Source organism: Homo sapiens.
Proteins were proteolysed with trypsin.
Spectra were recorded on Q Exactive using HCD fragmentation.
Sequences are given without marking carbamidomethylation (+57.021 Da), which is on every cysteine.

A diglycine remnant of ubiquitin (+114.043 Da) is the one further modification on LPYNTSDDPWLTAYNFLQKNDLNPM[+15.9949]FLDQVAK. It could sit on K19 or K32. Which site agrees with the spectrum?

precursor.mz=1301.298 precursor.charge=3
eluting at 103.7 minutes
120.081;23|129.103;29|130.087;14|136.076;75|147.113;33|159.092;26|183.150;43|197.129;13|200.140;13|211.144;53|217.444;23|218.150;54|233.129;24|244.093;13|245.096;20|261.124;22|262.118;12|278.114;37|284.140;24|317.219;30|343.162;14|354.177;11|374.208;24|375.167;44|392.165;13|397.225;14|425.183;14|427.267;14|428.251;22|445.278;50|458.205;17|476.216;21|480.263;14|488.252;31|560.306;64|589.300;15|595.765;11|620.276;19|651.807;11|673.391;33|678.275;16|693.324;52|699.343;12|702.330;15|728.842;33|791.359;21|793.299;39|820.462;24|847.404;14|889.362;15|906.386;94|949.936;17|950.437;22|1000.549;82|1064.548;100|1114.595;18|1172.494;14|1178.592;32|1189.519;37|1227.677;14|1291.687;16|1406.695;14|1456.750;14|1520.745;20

So it is K19: LPYNTSDDPWLTAYNFLQK[+114.0429]NDLNPM[+15.9949]FLDQVAK. Localization to K19 is in line with y2 at 218.150, y5 at 560.306 and y9 at 1064.548; localization to K32 is not.

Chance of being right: 99%
What each peak is: 147.113 y1; 218.150 y2; 317.219 y3; 445.278 y4; 560.306 y5; 673.391 y6; 820.462 y7; 1064.548 y9; 1178.592 y10; 1291.687 y11; 1406.695 y12; 1520.745 y13; 211.144 b2; 374.208 b3; 488.252 b4; 589.300 b5; 791.359 b7; 906.386 b8; 1189.519 b10; 129.103 y1-H2O; 130.087 y1-NH3; 200.140 y2-H2O; 427.267 y4-H2O; 428.251 y4-NH3; 1000.549 y9-CH4SO; 1114.595 y10-CH4SO; 1227.677 y11-CH4SO; 1456.750 y13-CH4SO; 889.362 b8-NH3; 1172.494 b10-NH3; 183.150 a2; 233.129 internal PY-CO; 244.093 internal DQ; 245.096 internal PM[+15.9949]; 261.124 internal PY; 262.118 internal NF; 278.114 internal YN; 284.140 internal PW; 343.162 internal NDL; 375.167 internal PYN; 392.165 internal PM[+15.9949]F; 397.225 internal PWL; 425.183 internal YNF; 476.216 internal PYNT; 620.276 internal PM[+15.9949]FLD; 678.275 internal PYNTSD; 120.081 imm. F; 136.076 imm. Y; 159.092 imm. W